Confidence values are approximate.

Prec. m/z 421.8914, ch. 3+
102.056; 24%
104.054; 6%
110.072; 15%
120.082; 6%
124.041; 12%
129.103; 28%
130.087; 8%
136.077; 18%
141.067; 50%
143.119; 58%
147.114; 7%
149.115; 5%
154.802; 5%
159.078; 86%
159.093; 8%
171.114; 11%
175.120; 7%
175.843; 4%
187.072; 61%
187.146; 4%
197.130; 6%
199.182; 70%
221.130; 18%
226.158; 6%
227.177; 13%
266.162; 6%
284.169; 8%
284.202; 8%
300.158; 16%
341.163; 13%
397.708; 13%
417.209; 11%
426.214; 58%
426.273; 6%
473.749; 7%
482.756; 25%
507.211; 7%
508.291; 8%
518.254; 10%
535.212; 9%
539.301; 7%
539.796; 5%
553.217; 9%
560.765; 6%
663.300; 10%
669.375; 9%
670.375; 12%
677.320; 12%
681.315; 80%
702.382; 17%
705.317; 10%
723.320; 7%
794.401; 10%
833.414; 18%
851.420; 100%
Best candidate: GELIGIYD[Dehydrated]HHK, high, 85%
Modified residues: dehydration on D8; Chemical formula: C58H86N16O16; Mass error: +9.2 ppm; Share of listed intensity explained: 76%; Measured neutral mass: 1262.652 Da; Order taken from the database: G1-E2, D8-H9
Fragment assignments:
102.056; 24% = imm. E
104.054; 6% = ?
110.072; 15% = imm. H
120.082; 6% = ?
124.041; 12% = ?
129.103; 28% = y1-H2O+
130.087; 8% = y1-NH3+
136.077; 18% = imm. Y
141.067; 50% = ?
143.119; 58% = int. IG-CO
147.114; 7% = y1+
149.115; 5% = ?
154.802; 5% = ?
159.078; 86% = a2+
159.093; 8% = ?
171.114; 11% = int. IG
175.120; 7% = ?
175.843; 4% = ?
187.072; 61% = b2+
187.146; 4% = ?
197.130; 6% = ?
199.182; 70% = int. LI-CO
221.130; 18% = ?
226.158; 6% = ?
227.177; 13% = int. LI
266.162; 6% = y2-H2O+
284.169; 8% = y2+
284.202; 8% = ?
300.158; 16% = b3+
341.163; 13% = y5++
397.708; 13% = y6++
417.209; 11% = y7-H2O++
426.214; 58% = y7++
426.273; 6% = ?
473.749; 7% = y8-H2O++
482.756; 25% = y8++
507.211; 7% = ?
508.291; 8% = ?
518.254; 10% = y4+
535.212; 9% = int. YD[Dehydrated]HH
539.301; 7% = y9++
539.796; 5% = ?
553.217; 9% = ?
560.765; 6% = ?
663.300; 10% = y5-H2O+
669.375; 9% = ?
670.375; 12% = ?
677.320; 12% = ?
681.315; 80% = y5+
702.382; 17% = ?
705.317; 10% = ?
723.320; 7% = ?
794.401; 10% = y6+
833.414; 18% = y7-H2O+
851.420; 100% = y7+

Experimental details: The protease here was trypsin. Fragment spectra were generated by HCD and measured on Orbitrap Exploris 480.